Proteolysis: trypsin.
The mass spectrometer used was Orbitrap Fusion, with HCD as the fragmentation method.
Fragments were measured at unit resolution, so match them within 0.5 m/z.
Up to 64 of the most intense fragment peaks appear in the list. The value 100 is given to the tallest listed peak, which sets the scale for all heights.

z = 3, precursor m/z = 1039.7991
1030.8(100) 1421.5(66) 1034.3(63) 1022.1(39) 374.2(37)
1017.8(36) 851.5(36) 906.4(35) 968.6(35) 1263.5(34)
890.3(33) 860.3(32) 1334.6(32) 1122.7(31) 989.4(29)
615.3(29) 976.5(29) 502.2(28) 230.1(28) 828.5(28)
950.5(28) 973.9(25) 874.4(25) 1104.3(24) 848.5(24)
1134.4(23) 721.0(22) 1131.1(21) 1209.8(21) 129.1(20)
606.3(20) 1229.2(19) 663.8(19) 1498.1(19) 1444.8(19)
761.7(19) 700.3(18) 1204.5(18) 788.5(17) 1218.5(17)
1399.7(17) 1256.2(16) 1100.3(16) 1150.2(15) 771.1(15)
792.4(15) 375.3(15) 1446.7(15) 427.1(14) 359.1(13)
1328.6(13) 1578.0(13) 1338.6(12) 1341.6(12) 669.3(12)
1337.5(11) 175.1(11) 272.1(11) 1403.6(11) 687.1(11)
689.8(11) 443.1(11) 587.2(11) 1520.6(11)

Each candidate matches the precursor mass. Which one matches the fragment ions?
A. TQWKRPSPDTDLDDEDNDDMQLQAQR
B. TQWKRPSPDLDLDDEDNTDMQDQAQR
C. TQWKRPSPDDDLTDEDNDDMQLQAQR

C (TQWKRPSPDDDLTDEDNDDMQLQAQR). The b and y ions that match come to 18 for A, 8 for B and 20 for C.

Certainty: 99%
Labelled peaks:
ion	m/z
y_1	175.1
y_3	374.2
y_4	502.2
y_5	615.3
y_7	874.4
y_8	989.4
y_9	1104.3
y_10	1218.5
y_21^2	1209.8
y_24^2	1444.8
b_2	230.1
b_5	700.3
b_10^2	606.3
b_11^2	663.8
b_13^2	771.1
b_14^2	828.5
b_16^2	950.5
b_19^2	1122.7
b_20^3	792.4